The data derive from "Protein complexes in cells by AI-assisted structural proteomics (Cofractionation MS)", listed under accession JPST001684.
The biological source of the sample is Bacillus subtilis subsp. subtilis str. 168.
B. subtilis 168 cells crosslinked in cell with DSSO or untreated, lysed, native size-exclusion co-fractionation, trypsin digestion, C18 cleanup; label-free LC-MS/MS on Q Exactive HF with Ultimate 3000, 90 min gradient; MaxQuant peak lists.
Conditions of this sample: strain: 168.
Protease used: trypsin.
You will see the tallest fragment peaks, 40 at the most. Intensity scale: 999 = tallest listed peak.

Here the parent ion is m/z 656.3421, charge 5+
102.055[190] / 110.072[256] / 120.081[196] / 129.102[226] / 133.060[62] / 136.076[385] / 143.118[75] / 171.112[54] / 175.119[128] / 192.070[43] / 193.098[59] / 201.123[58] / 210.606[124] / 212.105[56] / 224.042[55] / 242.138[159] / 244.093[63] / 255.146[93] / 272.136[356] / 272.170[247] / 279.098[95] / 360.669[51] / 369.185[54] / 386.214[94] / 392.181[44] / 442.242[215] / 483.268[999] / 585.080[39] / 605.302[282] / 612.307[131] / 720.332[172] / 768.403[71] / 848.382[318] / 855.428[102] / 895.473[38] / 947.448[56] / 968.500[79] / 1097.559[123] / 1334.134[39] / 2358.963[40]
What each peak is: 175.119 y1+ +R, 272.170 y2+ +P, 386.214 y3+ +N, 483.268 y4+ +P, 242.138 y4++, 612.307 y5+ +E, 768.403 y7+ +GV, 855.428 y8+ +S, 968.500 y9+ +L, 1097.559 y10+ +E, 272.136 b2+ +RN(deam), 442.242 b4+ +GL, 605.302 b5+ +Y, 720.332 b6+ +D, 360.669 b6++, 848.382 b7+ +Q, 947.448 b8+ +V, 255.146 y2-NH3+, 369.185 y3-NH3+, 143.118 GL-CO internal, 171.112 GL internal, 201.123 VT internal, 212.105 PN internal, 244.093 DQ internal, 279.098 YD internal, 392.181 LYD internal, 102.055 E immonium, 110.072 H immonium, 136.076 Y immonium
Ranked matches:
- RN(deam)GLYDQVTGILKEEGAVVHELSGVEPNPR (98%)
Formula: C142H229N41O48
Calculated mass: 3276.6739 Da
Precursor mass error: +0.1 ppm
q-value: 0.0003
From protein: Probable NADH-dependent butanol dehydrogenase 2 (yugK, O05240)
Residues: 44-73
Taxon: Bacillus subtilis
Precursor neutral mass: 3276.674 Da
Order not shown by the fragments: R1-N2, G3-L4, T9-H20, G24-V25